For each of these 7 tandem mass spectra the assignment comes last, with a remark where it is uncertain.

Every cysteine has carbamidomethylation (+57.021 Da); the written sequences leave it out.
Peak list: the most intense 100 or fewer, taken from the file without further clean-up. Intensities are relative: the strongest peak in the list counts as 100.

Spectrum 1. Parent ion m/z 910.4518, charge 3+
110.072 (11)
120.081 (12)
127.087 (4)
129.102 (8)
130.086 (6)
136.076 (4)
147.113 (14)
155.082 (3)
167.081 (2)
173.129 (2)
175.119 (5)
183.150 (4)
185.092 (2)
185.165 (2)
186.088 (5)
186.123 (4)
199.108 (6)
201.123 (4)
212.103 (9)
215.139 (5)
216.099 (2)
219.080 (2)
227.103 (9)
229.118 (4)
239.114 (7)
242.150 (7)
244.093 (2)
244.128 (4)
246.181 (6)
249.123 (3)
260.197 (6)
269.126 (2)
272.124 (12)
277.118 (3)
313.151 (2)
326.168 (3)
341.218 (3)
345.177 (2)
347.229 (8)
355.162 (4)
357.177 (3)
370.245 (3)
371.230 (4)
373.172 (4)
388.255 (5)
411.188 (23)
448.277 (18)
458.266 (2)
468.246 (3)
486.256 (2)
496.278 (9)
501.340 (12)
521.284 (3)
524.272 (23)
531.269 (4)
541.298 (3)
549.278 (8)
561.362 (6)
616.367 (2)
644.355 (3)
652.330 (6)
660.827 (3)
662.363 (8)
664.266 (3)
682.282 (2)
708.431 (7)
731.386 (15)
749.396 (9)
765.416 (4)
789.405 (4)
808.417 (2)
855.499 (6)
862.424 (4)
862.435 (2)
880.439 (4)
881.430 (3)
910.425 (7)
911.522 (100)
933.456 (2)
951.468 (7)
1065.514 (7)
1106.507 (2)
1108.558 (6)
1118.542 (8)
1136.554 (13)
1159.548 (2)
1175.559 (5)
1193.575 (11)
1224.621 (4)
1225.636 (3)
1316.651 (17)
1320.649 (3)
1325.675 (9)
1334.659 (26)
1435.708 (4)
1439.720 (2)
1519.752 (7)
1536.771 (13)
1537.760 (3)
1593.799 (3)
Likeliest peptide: HTGPGVLSMANAGPNTN[-17.0265]GSQFFITTVK
Confidence: 0.55
Could also be: HTGPGVLSMANAGPNTNGSQ[-17.0265]FFITTVK [0.15]; something unlisted [0.30]
The doubt is over which residue is modified.
Peak annotations (top candidate):
448.28	y4
731.39	b8-H2O
147.11	y1
1536.77	y14
1136.55	b12
120.08	Imm-F
1193.58	b13
110.07	Imm-H
212.10	internal PN
1325.68	y12
749.40	b8
129.10	y1-H2O
549.28	b6
662.36	b7
347.23	y3
1118.54	b12-H2O
951.47	b10
239.11	b2
1519.75	y14-NH3
1065.51	b11
708.43	y6
855.50	y7
561.36	y5
130.09	y1-NH3
1108.56	a12
246.18	y2
1175.56	b13-H2O
186.09	internal AN
215.14	internal IT
201.12	internal LS
880.44	b9
531.27	b6-H2O
1224.62	y11
862.42	b9-H2O
127.09	internal GP-CO
881.43	y17-NH3++
644.36	b7-H2O
155.08	internal GP
521.28	a6
1593.80	y15
216.10	internal NT
173.13	internal LS-CO
313.15	internal PNT
219.08	internal SM
933.46	b10-H2O
269.13	internal GPN
1439.72	y13

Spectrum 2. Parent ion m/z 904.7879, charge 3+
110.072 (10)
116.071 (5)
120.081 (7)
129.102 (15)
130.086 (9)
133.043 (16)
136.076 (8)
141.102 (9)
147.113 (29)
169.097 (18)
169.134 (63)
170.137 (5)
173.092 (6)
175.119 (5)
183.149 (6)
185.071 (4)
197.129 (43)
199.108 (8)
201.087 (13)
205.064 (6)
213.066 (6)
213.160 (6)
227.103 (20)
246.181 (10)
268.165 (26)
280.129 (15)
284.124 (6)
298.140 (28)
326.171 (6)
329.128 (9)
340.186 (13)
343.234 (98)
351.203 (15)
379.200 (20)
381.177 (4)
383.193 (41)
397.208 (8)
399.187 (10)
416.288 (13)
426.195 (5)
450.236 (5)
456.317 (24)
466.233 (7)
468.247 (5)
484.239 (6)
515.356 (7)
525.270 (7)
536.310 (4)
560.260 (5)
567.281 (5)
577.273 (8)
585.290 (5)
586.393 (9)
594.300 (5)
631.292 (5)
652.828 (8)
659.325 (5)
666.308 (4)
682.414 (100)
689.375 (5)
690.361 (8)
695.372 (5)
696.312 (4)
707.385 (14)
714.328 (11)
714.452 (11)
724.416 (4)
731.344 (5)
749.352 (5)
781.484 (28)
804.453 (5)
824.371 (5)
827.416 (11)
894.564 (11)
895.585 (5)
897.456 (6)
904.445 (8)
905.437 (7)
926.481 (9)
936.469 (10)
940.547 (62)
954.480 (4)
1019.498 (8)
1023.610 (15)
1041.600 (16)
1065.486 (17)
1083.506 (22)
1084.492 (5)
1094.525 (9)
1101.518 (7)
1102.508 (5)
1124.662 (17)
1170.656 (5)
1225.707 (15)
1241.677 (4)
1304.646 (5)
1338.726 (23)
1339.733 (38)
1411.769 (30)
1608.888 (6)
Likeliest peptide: QLHNTLW[+3.9949]GM[+15.9949]ICPAETPEGAAVGLVK
Confidence: 0.90
Peak annotations:
940.55	y10
147.11	y1
298.14	internal PAE
1338.73	y14
1083.51	b9-H2O
1041.60	y11
133.04	Imm-C(cam)
129.10	y1-H2O
280.13	internal PAE-H2O
707.39	b6
416.29	y4
714.45	y8
246.18	y2
110.07	Imm-H
399.19	internal PAET
936.47	b8-H2O
926.48	a8
329.13	internal CPA
130.09	y1-NH3
586.39	y6
577.27	b5-NH3
690.36	b6-NH3
515.36	y5
1101.52	b9
525.27	internal PEGAAV
897.46	b7
284.12	internal PEG
689.38	b6-H2O
1084.49	b9-NH3
594.30	b5
1241.68	y13
954.48	b8

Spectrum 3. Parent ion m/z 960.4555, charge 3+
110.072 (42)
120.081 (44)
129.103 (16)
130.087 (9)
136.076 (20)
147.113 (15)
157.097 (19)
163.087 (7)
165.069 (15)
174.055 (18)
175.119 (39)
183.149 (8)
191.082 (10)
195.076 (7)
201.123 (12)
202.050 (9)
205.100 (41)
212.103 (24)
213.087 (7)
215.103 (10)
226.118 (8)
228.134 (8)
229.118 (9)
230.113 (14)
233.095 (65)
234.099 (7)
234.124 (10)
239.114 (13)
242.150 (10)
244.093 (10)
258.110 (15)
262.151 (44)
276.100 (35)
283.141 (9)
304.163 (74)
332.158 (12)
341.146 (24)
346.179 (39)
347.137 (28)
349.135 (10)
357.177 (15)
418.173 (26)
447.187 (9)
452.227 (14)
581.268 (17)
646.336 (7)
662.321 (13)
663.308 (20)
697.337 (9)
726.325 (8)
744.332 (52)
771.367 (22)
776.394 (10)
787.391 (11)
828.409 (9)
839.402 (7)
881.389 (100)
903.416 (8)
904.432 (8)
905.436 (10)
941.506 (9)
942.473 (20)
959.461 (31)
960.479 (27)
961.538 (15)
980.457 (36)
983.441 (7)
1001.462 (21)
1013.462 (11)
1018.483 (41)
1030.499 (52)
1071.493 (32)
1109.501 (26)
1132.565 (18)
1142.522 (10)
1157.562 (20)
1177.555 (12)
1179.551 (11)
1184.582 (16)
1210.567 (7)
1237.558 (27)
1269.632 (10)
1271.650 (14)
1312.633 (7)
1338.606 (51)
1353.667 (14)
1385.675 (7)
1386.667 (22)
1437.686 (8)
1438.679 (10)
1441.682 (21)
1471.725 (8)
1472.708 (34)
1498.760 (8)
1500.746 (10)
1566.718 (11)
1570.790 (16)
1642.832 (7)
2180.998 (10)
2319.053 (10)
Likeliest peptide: TMLITHMQDLQEVTQEVHYENYR picked at isotope +1
Confidence: 0.99
Peak annotations:
881.39	y6
233.10	b2
744.33	y5
1338.61	y10
110.07	Imm-H
205.10	a2
175.12	y1
346.18	b3
980.46	y7
1071.49	b9
1237.56	y9
1109.50	y8
1441.68	b12
136.08	Imm-Y
581.27	y4
1184.58	b10
357.18	internal QDL
452.23	y3
1566.72	y12
2319.05	y18
1438.68	y11 isotope
828.41	b7
904.43	y14++
726.33	y5-H2O
1437.69	y11
1312.63	b11
234.10	b2 isotope

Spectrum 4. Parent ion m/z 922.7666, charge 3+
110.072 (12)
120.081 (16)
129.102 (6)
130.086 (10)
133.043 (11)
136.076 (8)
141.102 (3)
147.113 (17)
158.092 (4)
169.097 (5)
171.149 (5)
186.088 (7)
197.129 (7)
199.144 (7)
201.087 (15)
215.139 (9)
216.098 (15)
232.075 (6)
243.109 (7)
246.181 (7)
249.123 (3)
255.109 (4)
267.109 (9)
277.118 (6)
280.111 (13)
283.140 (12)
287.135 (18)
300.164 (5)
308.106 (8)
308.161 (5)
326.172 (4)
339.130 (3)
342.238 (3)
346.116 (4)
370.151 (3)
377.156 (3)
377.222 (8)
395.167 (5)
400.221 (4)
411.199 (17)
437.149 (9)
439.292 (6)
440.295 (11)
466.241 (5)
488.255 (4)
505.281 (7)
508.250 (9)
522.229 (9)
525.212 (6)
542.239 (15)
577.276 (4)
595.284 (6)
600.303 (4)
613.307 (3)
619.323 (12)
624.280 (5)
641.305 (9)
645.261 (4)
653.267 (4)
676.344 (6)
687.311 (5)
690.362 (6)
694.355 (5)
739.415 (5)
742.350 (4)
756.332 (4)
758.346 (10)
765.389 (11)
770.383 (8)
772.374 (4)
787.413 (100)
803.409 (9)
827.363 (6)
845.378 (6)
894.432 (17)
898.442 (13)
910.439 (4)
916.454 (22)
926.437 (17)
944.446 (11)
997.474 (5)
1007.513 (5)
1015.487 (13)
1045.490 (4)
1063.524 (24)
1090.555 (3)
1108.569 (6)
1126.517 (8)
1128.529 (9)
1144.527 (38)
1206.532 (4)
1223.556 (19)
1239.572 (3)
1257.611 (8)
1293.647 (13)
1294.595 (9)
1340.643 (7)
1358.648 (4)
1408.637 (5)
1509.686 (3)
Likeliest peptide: AYH[+15.9949]EQLSVAEITNACFEPANQMVK
Confidence: 0.70
Could also be: something unlisted [0.30]
Peak annotations:
787.41	y7
1144.53	b10
1063.52	y9
916.45	y8
1223.56	y10
287.14	internal TNA
411.20	internal PANQ
147.11	y1
926.44	b8-H2O
120.08	Imm-F
201.09	internal AE
216.10	internal TN
542.24	internal PANQM
1015.49	b9
898.44	y8-H2O
280.11	internal CF-CO
110.07	Imm-H
283.14	internal PAN
619.32	y5
133.04	Imm-C(cam)
944.45	b8
130.09	y1-NH3
758.35	b6
437.15	internal CFE
641.31	internal PANQMV
1294.60	y11
508.25	b9++
215.14	internal IT
1257.61	b11
308.11	internal CF
1126.52	b10-H2O
377.22	y3
770.38	y7-NH3
136.08	Imm-Y
197.13	internal IT-H2O
1340.64	b12-H2O
243.11	internal NQ
246.18	y2
186.09	internal NA
505.28	y4
277.12	internal FE
232.08	internal AC
845.38	b7
129.10	y1-H2O
827.36	b7-H2O
690.36	y6
1408.64	y12
997.47	b9-H2O
169.10	internal PA
645.26	b5
158.09	internal NA-CO
488.26	y4-NH3
400.22	internal ITNA
346.12	internal NAC
772.37	b14++
1206.53	y10-NH3
1358.65	b12
1509.69	y13
249.12	internal FE-CO
370.15	b3-H2O
141.10	internal PA-CO

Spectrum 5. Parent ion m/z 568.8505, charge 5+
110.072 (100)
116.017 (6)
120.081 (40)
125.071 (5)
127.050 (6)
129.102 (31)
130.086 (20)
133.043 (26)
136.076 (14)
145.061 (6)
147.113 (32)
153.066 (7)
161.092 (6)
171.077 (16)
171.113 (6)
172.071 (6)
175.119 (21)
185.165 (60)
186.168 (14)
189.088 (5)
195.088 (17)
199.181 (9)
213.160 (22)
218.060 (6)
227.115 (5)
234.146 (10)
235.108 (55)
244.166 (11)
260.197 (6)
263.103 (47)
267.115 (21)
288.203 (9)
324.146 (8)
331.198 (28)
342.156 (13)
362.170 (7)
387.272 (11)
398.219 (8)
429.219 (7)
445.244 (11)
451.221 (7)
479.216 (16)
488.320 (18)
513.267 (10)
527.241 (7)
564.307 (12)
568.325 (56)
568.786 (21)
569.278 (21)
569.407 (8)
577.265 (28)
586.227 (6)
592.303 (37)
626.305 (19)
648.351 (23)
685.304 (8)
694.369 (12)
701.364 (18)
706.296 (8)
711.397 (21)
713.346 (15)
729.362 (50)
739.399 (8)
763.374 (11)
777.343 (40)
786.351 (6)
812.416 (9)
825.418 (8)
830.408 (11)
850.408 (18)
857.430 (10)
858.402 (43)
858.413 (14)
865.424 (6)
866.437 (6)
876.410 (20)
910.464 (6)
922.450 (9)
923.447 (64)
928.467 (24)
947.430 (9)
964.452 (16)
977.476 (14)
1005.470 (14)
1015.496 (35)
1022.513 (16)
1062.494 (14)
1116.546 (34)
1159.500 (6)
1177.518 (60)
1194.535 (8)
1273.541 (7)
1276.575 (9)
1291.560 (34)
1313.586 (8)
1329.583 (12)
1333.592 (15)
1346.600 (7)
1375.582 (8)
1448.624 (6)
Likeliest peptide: HGFHIHEFGDNTN[+0.9840]GCTSAGAHFNPSK
Confidence: 0.90
Peak annotations:
110.07	Imm-H
1177.52	b10
729.36	b6
858.40	b7
120.08	Imm-F
592.30	b5
1015.50	y10
1291.56	b11
1116.55	y11
147.11	y1
129.10	y1-H2O
331.20	y3
133.04	Imm-C(cam)
928.47	y9
130.09	y1-NH3
701.36	a6
195.09	b2
171.08	internal TS-H2O
479.22	b4
1333.59	y13
1005.47	b8
1062.49	b9
977.48	a8
342.16	b3
564.31	a5
445.24	y4
830.41	a7
234.15	y2
857.43	y8
1276.58	y12
324.15	b3-H2O
1375.58	b12-NH3
398.22	internal FHI
451.22	a4
1273.54	b11-H2O
429.22	y8++
910.46	y9-H2O
1159.50	b10-H2O
1448.62	y14
218.06	internal GC
161.09	internal TS-CO
189.09	internal TS

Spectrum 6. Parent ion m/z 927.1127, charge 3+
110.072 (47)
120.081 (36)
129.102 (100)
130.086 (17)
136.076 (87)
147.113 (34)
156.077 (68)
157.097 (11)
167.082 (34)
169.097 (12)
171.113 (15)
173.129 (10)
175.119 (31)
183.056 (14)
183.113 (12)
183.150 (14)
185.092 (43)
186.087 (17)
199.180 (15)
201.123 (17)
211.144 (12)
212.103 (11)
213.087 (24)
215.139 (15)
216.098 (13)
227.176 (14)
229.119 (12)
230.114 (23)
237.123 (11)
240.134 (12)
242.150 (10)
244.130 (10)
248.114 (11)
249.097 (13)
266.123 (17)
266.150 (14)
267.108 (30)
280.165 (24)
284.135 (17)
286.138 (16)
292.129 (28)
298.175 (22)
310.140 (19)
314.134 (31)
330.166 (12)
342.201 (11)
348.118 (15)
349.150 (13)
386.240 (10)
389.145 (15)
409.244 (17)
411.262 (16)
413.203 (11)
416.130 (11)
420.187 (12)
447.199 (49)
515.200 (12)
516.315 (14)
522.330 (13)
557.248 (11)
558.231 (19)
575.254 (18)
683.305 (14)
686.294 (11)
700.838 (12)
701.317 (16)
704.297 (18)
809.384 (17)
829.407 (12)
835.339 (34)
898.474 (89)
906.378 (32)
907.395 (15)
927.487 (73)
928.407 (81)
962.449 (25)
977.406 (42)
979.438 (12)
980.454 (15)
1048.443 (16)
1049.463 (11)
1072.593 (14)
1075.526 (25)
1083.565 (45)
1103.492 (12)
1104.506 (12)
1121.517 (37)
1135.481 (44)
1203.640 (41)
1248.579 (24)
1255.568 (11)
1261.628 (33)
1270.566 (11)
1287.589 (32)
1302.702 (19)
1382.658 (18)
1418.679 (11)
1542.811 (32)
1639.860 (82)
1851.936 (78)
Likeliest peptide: EYKPTDATTNPSLILSAAAMEQYQH
Confidence: 0.99
Peak annotations:
136.08	Imm-Y
156.08	y1
447.20	y3
110.07	Imm-H
1135.48	y10
977.41	y8
1121.52	b10
835.34	y6
1287.59	b12-H2O
906.38	y7
314.13	internal PTD
267.11	y2-NH3
1248.58	y11
280.17	internal PSL-H2O
230.11	internal SAA
298.18	internal PSL
558.23	y4-NH3
575.25	y4
704.30	y5
284.14	y2
266.12	y2-H2O
411.26	internal PSLI
1048.44	y9
700.84	b13-H2O++
1103.49	b10-H2O
420.19	internal QYQ
212.10	internal SAA-H2O
1418.68	b13
686.29	y5-H2O
557.25	y4-H2O

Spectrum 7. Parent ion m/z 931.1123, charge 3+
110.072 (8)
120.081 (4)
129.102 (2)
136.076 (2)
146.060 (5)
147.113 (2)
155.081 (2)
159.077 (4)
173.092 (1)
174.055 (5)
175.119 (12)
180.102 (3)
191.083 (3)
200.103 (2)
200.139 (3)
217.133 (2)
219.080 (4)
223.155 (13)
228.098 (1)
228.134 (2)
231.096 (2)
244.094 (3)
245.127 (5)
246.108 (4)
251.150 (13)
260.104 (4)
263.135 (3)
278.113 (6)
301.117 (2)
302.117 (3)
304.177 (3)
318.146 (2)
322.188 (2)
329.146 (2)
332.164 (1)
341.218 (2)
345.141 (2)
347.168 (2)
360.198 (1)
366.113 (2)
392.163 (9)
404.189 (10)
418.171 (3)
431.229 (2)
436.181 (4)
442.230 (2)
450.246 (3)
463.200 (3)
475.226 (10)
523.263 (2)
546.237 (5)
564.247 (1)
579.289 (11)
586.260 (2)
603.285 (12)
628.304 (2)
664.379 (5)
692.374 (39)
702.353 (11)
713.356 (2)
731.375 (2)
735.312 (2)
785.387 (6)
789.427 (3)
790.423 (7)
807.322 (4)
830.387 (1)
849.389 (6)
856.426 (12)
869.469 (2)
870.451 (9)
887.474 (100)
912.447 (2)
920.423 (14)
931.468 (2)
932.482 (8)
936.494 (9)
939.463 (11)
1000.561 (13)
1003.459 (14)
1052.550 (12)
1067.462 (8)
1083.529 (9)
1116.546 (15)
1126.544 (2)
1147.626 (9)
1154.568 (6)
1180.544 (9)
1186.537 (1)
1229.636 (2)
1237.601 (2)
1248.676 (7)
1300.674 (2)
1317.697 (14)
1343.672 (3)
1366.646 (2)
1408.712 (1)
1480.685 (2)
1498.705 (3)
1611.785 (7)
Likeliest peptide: HIAQELPFM[+15.9949]ATENIIM[+31.9898]AMVQAGGDR
Confidence: 0.55
Could also be: HIAQELPFM[+15.9949]ATENIIMAM[+31.9898]VQAGGDR [0.30]
The doubt is over which residue is modified.
Peak annotations (top candidate):
692.37	b6
251.15	b2
223.16	a2
175.12	y1
603.29	y6
702.35	y7
579.29	b5
475.23	y5
404.19	y4
392.16	internal PFM[+15.9949]
1083.53	b9
936.49	b8
1180.54	y11
1067.46	y10
110.07	Imm-H
1611.79	b14
1154.57	b10
664.38	a6
120.08	Imm-F
304.18	b3-H2O
463.20	internal PFM[+15.9949]A
450.25	b4
789.43	b7
1498.71	b13
586.26	y6-NH3
301.12	internal AGGD
1366.65	b12-H2O
322.19	b3
1480.69	b13-H2O
1237.60	b11-H2O
341.22	internal NII
345.14	internal TEN
347.17	y3
442.23	internal IAQE
329.15	internal AQE
366.11	internal M[+31.9898]AM
564.25	internal PFM[+15.9949]AT

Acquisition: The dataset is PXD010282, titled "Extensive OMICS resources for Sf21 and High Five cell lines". Species in the dataset: Spodoptera frugiperda and Trichoplusia ni. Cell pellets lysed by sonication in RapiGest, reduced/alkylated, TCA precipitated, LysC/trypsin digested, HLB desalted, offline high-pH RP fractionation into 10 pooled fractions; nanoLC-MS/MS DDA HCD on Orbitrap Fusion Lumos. Enzyme used for proteolysis: trypsin. The peak lists were processed by MaxQuant, which moves fragments of known charge to their 1+ m/z.